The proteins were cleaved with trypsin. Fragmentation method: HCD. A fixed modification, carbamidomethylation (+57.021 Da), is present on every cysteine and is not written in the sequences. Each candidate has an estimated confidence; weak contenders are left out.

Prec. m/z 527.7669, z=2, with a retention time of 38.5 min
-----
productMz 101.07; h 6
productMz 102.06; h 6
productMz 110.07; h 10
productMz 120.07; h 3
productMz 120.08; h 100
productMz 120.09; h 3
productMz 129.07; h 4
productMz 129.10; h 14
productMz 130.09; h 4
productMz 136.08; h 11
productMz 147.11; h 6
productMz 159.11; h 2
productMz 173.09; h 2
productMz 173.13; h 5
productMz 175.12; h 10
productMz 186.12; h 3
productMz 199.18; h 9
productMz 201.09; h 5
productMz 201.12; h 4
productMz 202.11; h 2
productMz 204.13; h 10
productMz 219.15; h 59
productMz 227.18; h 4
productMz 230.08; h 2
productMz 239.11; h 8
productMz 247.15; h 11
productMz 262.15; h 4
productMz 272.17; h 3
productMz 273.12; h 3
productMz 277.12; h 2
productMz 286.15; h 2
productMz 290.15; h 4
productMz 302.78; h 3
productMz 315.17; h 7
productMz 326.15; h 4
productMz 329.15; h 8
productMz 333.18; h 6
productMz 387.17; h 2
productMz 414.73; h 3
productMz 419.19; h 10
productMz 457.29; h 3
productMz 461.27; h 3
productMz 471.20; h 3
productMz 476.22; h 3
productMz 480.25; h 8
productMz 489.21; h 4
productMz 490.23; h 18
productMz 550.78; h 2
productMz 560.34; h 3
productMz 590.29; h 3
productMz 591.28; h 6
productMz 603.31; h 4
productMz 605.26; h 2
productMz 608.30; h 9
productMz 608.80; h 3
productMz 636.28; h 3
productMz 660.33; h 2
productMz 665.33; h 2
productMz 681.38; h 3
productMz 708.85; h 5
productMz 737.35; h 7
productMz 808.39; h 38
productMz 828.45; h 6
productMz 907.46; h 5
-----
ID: FVAEQFEGK
Assignment confidence: near certain, 99%
Elemental formula: C49H71N11O15; Theoretical neutral mass: 1053.5131 Da; Mass error: +5.8 ppm; Intensity explained: 63%; Bond coverage: 8 of 8; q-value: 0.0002; Residues whose order the peaks leave open: none
Annotation: y1 = 147.11, y2 = 204.13, y3 = 333.18, y4 = 480.25, y5 = 608.30, y6 = 737.35, y7 = 808.39, y8 = 907.46, b2 = 247.15, y1-H2O = 129.10, y1-NH3 = 130.09, y2-H2O = 186.12, y3-H2O = 315.17, y5-H2O = 590.29, y5-NH3 = 591.28, a2 = 219.15, internal AE-CO = 173.09, internal AE = 201.09, internal FE = 277.12, internal AEQ = 329.15, immonium Q = 101.07, immonium E = 102.06, immonium F = 120.08